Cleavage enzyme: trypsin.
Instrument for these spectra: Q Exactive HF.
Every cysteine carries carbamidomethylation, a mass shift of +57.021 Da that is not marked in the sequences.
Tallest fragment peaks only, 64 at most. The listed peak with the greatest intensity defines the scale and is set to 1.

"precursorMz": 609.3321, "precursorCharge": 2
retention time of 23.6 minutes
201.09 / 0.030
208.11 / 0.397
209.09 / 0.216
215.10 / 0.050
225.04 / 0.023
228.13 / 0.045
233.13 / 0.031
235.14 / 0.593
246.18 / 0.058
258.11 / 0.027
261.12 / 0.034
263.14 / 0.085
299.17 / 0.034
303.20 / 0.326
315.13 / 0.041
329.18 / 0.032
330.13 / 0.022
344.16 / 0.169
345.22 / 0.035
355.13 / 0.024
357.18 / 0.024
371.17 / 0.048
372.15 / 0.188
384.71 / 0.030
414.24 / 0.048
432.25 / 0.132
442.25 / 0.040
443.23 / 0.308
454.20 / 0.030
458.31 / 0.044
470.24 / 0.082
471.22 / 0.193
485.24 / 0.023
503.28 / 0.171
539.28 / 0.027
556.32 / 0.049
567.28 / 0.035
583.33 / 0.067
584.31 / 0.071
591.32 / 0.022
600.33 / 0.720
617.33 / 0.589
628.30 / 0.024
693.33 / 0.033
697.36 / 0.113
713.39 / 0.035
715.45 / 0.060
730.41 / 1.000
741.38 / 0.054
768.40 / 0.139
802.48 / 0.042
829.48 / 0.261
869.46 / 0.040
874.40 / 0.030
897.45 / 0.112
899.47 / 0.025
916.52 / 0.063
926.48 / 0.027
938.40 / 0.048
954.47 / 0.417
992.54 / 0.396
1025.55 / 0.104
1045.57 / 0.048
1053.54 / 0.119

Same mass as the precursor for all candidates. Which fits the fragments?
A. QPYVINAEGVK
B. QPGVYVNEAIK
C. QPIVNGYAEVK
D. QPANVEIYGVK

(A)
b and y ions matched in the spectrum: 8 for A, 1 for B, 2 for C and 3 for D.

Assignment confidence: 0.99
Fragment annotation: internal-AE 201.09; b2-H2O 208.11; b2-NH3 209.09; internal-IN 228.13; internal-PY-CO 233.13; internal-YV-CO 235.14; y2 246.18; internal-AEG 258.11; internal-PY 261.12; internal-YV 263.14; internal-INA 299.17; y3 303.20; internal-NAE 315.13; internal-AEGV 357.18; b3-H2O 371.17; b3-NH3 372.15; y4-H2O 414.24; y4 432.25; b4-H2O 470.24; b4-NH3 471.22; y5 503.28; b5-H2O 583.33; b5-NH3 584.31; p-H2O++ 600.33; y6 617.33; b6-H2O 697.36; y7-NH3 713.39; y7 730.41; b7-H2O 768.40; y8 829.48; b8-H2O 897.45; b9-H2O 954.47; y9 992.54; b10-H2O 1053.54